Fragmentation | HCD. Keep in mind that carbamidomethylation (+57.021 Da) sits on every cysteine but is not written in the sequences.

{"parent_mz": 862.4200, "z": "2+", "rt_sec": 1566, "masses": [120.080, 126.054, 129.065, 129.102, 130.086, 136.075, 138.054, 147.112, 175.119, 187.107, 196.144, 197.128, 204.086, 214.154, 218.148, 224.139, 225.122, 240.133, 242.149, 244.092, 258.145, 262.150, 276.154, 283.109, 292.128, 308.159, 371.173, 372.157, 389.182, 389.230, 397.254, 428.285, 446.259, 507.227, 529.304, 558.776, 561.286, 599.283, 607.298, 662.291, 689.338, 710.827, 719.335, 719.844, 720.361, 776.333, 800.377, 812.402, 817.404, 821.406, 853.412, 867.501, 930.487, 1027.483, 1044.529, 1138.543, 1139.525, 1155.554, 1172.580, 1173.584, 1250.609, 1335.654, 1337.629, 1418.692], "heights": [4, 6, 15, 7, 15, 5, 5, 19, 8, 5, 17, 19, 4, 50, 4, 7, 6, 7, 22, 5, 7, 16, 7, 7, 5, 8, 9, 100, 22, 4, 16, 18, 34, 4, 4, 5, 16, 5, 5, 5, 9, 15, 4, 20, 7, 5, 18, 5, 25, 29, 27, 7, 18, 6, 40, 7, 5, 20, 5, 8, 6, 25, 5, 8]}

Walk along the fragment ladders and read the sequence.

The precursor at m/z 862.4200, charge 2+, has a neutral mass of 1722.825 Da.

y series, C-terminal residue first, counted from water plus a proton (19.018):
y1 147.112: +128.094 = K
y2 276.154: +129.042 = E
y4 446.259: +170.105 = possibly A + V, or G + L/I
y5 561.286: +115.027 = D
y6 689.338: +128.052 = Q
y7 817.404: +128.066 = Q
y8 930.487: +113.083 = L/I
y9 1044.529: +114.042 = N
y10 1172.580: +128.051 = Q
y11 1335.654: +163.074 = Y
What is left from the last y ion to MH+: 388.18 = a stretch of undetermined residues

b-ion ladder, read starting at the N-terminus, from a single proton (1.007):
b2 242.149: +241.142 = possibly L/I + Q
b3 389.182: +147.033 = M(+15.99)

That gives [241.142]M[Oxidation]YQNLQQD[170.105]EK; these steps do not settle the rest. Any L could be I.

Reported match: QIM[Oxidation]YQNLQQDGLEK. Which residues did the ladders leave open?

QI accounts for the 241.142 gap (calc. 241.143).
GL accounts for the 170.105 gap (calc. 170.106).
Its calculated mass is 1722.825 Da, and the precursor gives 1722.825.

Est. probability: 99%
Fragment ions: b3-NH3 (372.157) | a2 (214.154) | y9 (1044.529) | y4 (446.259) | precursor-H2O++ (853.412) | y7 (817.404) | y11 (1335.654) | b2 (242.149) | b3 (389.182) | y10-NH3 (1155.554) | y1 (147.112) | y8 (930.487) | y7-NH3 (800.377) | y5 (561.286) | y1-NH3 (130.086) | y6 (689.338) | b3-H2O (371.173) | y10 13C (1173.584) | y12-CH4SO (1418.692) | b2-H2O (224.139) | y2 (276.154) | y1-H2O (129.102) | y2-H2O (258.145) | b2-NH3 (225.122) | y10 (1172.580) | b6-H2O (776.333) | b5-H2O (662.291) | imm. Y (136.075) | int YQ (292.128) | int QD (244.092)